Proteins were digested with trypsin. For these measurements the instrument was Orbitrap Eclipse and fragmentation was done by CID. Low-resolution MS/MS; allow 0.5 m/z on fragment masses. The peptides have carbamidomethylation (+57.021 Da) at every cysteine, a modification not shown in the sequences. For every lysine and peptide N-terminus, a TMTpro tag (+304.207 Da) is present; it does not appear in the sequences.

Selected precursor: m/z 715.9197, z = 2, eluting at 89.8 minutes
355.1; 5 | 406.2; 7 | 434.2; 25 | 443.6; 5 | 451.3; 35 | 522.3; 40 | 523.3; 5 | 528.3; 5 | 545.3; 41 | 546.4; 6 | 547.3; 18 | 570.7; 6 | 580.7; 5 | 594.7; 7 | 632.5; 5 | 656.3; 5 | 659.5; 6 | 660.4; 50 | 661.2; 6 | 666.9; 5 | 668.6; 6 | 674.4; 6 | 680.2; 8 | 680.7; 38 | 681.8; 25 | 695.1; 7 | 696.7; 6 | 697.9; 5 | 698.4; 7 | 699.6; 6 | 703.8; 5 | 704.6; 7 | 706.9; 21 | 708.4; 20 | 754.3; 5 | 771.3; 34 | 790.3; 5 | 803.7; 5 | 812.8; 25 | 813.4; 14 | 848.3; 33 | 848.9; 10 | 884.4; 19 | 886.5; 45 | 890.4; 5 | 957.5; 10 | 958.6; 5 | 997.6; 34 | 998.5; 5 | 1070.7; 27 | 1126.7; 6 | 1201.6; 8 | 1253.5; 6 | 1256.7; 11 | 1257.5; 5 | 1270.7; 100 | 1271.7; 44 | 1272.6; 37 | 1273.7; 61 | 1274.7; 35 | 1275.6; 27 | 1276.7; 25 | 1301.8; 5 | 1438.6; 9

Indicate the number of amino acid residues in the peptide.
It contains 9 residues.

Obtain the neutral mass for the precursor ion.
In daltons, 1429.825, from (m/z − 1.00728) × 2.

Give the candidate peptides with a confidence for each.
EILPEALWR
Match probability: 99%
Lower-ranked matches: none in contention

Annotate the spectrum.
545.3 -> y(4), 674.4 -> y(5), 771.3 -> y(6), 884.4 -> y(7), 997.6 -> y(8), 434.2 -> b(1), 547.3 -> b(2), 660.4 -> b(3), 886.5 -> b(5), 957.5 -> b(6), 1070.7 -> b(7), 1256.7 -> b(8), 528.3 -> y(4)-NH3, 656.3 -> y(5)-H2O, 754.3 -> y(6)-NH3, 406.2 -> a(1), 632.5 -> a(3), 706.9 -> p-H2O++, 546.4 -> y(4) M+1, 661.2 -> b(3) M+1, 958.6 -> b(6) M+1, 998.5 -> y(8) M+1

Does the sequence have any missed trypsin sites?
None present.

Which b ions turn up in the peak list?
b1, b2, b3, b5, b6, b7 and b8.

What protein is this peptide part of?
histidine kinase (KY5_1430c, A0A291Q4I7), residues 101 to 109.